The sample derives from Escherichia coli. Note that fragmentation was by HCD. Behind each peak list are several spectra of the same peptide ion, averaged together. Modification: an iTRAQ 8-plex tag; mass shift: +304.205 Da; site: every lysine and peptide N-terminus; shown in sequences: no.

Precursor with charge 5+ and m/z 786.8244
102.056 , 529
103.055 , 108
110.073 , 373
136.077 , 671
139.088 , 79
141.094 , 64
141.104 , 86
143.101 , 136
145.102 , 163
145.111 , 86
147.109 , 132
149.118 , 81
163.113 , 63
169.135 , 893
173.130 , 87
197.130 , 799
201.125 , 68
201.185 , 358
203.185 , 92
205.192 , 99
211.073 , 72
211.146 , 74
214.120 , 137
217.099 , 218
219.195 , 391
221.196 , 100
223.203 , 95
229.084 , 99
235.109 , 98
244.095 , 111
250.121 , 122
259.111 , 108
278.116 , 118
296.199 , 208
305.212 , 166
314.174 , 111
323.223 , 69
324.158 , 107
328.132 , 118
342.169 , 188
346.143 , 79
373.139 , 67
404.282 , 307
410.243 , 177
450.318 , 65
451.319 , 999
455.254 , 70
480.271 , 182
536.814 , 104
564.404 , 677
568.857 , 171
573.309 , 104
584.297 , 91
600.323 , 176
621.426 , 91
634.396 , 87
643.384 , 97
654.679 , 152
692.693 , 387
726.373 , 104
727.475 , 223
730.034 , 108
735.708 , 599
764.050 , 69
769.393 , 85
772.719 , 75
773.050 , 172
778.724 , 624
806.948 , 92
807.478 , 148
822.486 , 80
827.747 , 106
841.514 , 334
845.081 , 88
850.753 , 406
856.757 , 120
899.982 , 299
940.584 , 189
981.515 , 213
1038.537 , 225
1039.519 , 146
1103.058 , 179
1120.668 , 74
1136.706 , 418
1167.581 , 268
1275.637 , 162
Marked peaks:
| m/z | ion |
|---|---|
| 102.056 | imm E |
| 110.073 | imm H |
| 136.077 | imm Y |
| 169.135 | int. PV-CO |
| 173.130 | int. VT-CO |
| 197.130 | int. PV |
| 201.125 | int. VT |
| 211.146 | int. LP |
| 214.120 | int. VN |
| 217.099 | int. FS-H2O |
| 235.109 | int. FS |
| 244.095 | int. NE |
| 250.121 | int. YN-CO |
| 278.116 | int. YN |
| 296.199 | int. PVV |
| 305.212 | tag ion |
| 373.139 | int. NEE |
| 404.282 | b1 |
| 410.243 | int. PVVN |
| 451.319 | y1 |
| 480.271 | b6++ |
| 536.814 | b7++ |
| 564.404 | y2 |
| 568.857 | y7++ |
| 573.309 | int. PVVNY |
| 600.323 | b14+++ |
| 634.396 | b3 |
| 654.679 | b15+++ |
| 692.693 | b16+++ |
| 727.475 | y3 |
| 735.708 | b17+++ |
| 778.724 | b18+++ |
| 806.948 | b12++ |
| 827.747 | b19+++ |
| 841.514 | y4 |
| 856.757 | b20+++ |
| 899.982 | b14++ |
| 940.584 | y5 |
| 981.515 | b15++ |
| 1038.537 | b16++ |
| 1103.058 | b17++ |
| 1136.706 | y7 |
| 1167.581 | b18++ |
| 1275.637 | b20-H2O++ |
Call: VMVTSHLGRPTEGEYNEEFSLLPVVNYLK (99%)
PTMs: only the fixed ones | Formula: C164[13C]14H281N43[15N]2O52S | Calculated monoisotopic mass: 3929.0858 Da | Matched intensity: 71% | Bond coverage: 18 of 28 | Protein: Phosphoglycerate kinase (pgk, P0A799)